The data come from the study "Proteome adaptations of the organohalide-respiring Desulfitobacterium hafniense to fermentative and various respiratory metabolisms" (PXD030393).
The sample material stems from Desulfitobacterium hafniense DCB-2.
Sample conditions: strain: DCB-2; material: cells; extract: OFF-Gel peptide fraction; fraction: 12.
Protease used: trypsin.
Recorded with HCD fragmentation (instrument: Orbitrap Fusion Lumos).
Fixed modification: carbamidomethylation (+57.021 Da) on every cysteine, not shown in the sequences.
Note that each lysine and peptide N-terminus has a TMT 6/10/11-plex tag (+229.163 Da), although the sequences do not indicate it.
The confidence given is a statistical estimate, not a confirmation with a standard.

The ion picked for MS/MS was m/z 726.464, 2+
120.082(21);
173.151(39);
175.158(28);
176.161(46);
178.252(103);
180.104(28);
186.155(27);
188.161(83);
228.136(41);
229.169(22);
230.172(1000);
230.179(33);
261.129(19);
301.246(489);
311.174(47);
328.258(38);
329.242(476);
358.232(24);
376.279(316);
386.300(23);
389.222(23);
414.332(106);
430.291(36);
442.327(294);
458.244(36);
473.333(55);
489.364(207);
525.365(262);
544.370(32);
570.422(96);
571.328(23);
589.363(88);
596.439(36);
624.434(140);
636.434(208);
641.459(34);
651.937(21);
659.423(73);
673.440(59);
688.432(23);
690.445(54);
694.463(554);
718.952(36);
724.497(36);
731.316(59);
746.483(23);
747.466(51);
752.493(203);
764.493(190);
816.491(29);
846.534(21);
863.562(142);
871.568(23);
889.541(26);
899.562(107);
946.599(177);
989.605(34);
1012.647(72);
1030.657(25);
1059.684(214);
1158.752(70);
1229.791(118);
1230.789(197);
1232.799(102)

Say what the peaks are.
y1 = 376.279; y2 = 489.364; y3 = 636.434; y4 = 764.493; y5 = 863.562; b1 = 329.242; b2 = 442.327; b3 = 589.363; b4 = 688.432; b5 = 816.491; y4-H2O = 746.483; y4-NH3 = 747.466; y5-NH3 = 846.534; y6-CH4SO = 946.599; y7-CH4SO = 1059.684; b3-CH4SO = 525.365; b4-CH4SO = 624.434; b5-CH4SO = 752.493; b6-CH4SO = 899.562; b7-CH4SO = 1012.647; a1 = 301.246; a2 = 414.332; p-CH4SO^2 = 694.463; QFL internal = 389.222; immonium F = 120.082; cleaved tag = 230.172

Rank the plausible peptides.
1. VLM(+15.99)VQFLK (99%)

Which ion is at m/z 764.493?
The signal at m/z 764.493 is annotated y4: the last 4 residues (QFLK), charge 1+.

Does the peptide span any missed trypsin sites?
None were missed.